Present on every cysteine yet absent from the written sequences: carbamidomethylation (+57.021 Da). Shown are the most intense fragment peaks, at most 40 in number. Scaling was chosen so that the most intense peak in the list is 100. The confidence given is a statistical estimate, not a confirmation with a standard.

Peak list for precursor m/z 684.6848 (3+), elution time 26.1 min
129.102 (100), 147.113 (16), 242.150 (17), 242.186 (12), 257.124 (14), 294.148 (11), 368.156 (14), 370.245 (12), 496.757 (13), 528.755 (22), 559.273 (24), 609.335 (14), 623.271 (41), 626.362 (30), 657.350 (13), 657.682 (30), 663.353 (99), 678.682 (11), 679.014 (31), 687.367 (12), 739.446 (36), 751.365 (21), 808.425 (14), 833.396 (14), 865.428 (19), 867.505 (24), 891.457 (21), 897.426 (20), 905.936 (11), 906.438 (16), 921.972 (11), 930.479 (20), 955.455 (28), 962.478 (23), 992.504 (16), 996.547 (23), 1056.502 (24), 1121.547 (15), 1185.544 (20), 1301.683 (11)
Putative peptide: KLQQQLQETGFKGEE[Methyl]M[Oxidation]K (leaning); else KLQQQLQETGFKGE[Methyl]EM[Oxidation]K (doubtful)
Annotation for the first candidate:
129.102: y1-H2O
147.113: y1
242.150: internal LQ
242.186: b2
257.124: internal QQ
294.148: y2
370.245: b3
496.757: y9-CH4SO++
528.755: y9++
559.273: y5-CH4SO
609.335: b5-NH3
623.271: y5
626.362: b5
663.353: precursor-CH4SO+++
678.682: precursor-H2O+++
679.014: precursor-NH3+++
687.367: y6-CH4SO
739.446: b6
751.365: y6
808.425: b14++
833.396: y14-NH3++
867.505: b7
891.457: y8-CH4SO
897.426: y15-NH3++
905.936: y15++
906.438: y15++ isotope
930.479: y16-CH4SO++
955.455: y8
962.478: y16++
992.504: y9-CH4SO
996.547: b8
1056.502: y9
1121.547: y10-CH4SO
1185.544: y10
1301.683: b11

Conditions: Sample organism: Prevotella intermedia ATCC 25611 = DSM 20706. Sample conditions: strain: ATCC 25611. Proteins were digested with trypsin. Acquisition instrument: Orbitrap Fusion Lumos.